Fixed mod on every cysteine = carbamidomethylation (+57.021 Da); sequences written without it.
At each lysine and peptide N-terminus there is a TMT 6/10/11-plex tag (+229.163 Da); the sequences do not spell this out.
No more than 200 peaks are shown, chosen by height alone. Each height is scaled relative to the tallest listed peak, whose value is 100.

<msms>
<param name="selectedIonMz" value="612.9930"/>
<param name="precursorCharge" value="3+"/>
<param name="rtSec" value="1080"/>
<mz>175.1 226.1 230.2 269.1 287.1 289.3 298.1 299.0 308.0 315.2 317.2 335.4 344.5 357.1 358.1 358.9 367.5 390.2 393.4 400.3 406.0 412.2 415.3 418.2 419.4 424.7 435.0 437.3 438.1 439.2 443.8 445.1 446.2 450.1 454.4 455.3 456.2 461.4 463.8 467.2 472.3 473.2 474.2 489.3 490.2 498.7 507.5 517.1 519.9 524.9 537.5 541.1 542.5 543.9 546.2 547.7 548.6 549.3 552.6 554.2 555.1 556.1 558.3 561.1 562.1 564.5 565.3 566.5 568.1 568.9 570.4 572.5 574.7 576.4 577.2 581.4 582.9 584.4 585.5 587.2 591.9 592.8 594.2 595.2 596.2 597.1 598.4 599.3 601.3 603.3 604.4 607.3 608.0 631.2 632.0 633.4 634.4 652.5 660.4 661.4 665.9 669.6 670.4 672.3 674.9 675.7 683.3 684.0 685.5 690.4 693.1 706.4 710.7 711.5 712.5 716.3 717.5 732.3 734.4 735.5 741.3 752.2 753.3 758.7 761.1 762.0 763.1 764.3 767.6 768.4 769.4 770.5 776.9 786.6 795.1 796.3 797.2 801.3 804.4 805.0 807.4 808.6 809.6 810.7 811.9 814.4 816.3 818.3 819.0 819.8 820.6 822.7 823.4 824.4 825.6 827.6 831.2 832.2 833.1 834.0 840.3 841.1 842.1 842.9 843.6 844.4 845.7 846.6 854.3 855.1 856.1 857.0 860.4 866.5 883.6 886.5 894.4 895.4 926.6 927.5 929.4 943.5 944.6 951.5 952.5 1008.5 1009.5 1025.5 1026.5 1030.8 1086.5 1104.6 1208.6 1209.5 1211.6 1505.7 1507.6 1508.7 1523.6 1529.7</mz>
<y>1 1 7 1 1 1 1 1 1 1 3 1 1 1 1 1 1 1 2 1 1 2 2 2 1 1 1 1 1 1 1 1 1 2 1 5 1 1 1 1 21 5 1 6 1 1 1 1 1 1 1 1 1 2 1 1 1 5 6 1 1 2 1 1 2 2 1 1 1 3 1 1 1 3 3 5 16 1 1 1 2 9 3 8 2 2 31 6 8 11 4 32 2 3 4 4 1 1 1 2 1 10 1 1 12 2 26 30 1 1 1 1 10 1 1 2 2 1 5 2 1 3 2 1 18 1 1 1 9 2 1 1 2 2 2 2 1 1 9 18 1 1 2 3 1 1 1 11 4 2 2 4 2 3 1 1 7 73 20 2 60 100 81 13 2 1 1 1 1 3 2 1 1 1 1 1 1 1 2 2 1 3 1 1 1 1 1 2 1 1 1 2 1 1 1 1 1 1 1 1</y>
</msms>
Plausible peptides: {"STASGTCGGKPAER": "99%"}
Mass error: +0.3 ppm; Matched intensity: 26%; Backbone bonds with an ion: 10 of 13; From protein: Protein Bop (RTL10, Q7L3V2); Taxon: Homo sapiens
Fragment assignments:
m/z 472.3: y4
m/z 943.5: y7
m/z 552.6: y8++
m/z 710.7: y12++
m/z 761.1: y13++
m/z 317.2: b1
m/z 418.2: b2
m/z 489.3: b3
m/z 576.4: b4
m/z 633.4: b5
m/z 734.4: b6
m/z 683.3: b10++
m/z 767.6: b12++
m/z 832.2: b13++
m/z 455.3: y4-NH3
m/z 716.3: b6-H2O
m/z 607.3: precursor-H2O+++
m/z 456.2: y4-NH3 M+1
m/z 473.2: y4 M+1
m/z 490.2: b3 M+1
m/z 634.4: b5 M+1
m/z 735.5: b6 M+1
m/z 944.6: y7 M+1

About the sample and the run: Species sampled: Homo sapiens. Sample details: fraction: 18. The sample was digested using trypsin. How were the spectra acquired? On Orbitrap Fusion Lumos, using CID. Fragment masses are of low resolution, good to about 0.5 m/z.